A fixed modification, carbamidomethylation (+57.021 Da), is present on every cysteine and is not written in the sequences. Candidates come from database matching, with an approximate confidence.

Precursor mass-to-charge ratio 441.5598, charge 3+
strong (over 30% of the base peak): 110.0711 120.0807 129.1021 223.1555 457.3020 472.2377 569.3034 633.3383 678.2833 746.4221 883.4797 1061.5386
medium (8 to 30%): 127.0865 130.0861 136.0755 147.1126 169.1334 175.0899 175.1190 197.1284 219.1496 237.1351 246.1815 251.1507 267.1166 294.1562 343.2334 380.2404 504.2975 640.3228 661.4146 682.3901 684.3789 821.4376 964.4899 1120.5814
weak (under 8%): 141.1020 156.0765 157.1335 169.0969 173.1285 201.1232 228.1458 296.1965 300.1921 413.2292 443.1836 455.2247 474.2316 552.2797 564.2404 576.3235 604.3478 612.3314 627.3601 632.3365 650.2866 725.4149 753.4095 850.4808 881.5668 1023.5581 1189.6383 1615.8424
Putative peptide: AMAIDHGPQNIR, probability 90%
Mass error: +1.1 ppm | Matched intensity: 12% | Bond coverage: 5 of 11 | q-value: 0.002 | Observed mass: 1321.658 Da
Fragment ions: 110.0711 (H immonium); 175.0899 (a2); 175.1190 (y1); 552.2797 (y10-NH3++); 627.3601 (y5); 684.3789 (y6); 821.4376 (y7); 1120.5814 (y10)

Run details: Cleaved with trypsin. The mass spectrometer was Orbitrap Exploris 480.